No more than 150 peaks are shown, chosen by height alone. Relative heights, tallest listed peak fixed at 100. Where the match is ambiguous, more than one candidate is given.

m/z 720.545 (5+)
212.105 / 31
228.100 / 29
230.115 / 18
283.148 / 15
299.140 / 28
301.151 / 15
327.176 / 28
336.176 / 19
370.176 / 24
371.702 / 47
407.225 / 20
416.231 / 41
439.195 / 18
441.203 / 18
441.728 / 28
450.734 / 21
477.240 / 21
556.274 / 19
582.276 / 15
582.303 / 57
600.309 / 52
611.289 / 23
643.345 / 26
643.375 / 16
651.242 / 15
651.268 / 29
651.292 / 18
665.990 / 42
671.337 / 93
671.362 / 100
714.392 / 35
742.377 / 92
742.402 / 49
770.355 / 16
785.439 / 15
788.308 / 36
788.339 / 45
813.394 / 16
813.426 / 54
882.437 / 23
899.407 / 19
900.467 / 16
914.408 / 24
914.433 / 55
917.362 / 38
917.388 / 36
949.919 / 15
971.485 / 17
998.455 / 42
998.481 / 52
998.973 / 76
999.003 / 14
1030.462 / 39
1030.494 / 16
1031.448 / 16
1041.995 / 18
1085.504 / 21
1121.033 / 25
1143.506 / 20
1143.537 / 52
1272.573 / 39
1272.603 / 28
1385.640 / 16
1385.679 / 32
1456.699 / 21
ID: RSTAPSAAASASASAAASSPAGGGAEALELLEHC(+57.02)GVC(+57.02)R
Confidence: 0.99
Close rivals: none in contention
Formula: C145H240N48O55S2
Theoretical neutral mass: 3597.6900 Da
Share of listed intensity explained: 64%
Protein match: Transcription intermediary factor 1-beta (TRIM28, Q13263)
Precursor neutral mass: 3597.689 Da
Order not fixed by the main ion series: R1-A4, P5-S6, S12-A16, P20-A21, G22-E26, C34-R38
Annotated peaks: 651.27 is y5 | 788.34 is y6 | 917.36 is y7 | 1030.46 is y8 | 1143.54 is y9 | 1272.57 is y10 | 1385.68 is y11 | 1456.70 is y12 | 914.43 is y17++ | 998.48 is y19++ | 665.99 is y19+++ | 1042.00 is y20++ | 1085.50 is y21++ | 1121.03 is y22++ | 416.23 is b4 | 600.31 is b6 | 671.34 is b7 | 336.18 is b7++ | 742.38 is b8 | 371.70 is b8++ | 813.43 is b9 | 900.47 is b10 | 450.73 is b10++ | 971.49 is b11 | 327.18 is b3-H2O | 582.30 is b6-H2O | 882.44 is b10-H2O | 441.73 is b10-H2O++ | 477.24 is b11-H2O++ | 556.27 is b13-H2O++ | 998.97 is b25-NH3++ | 714.39 is a8 | 212.11 is internal-SAA-H2O | 230.12 is internal-SAA | 301.15 is internal-SAAA

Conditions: The sample originates from Homo sapiens. Recorded for this sample: material: induced pluripotent stem cells; strain: 32R1-P32. The peptides result from digestion with trypsin. MS used: TripleTOF 5600.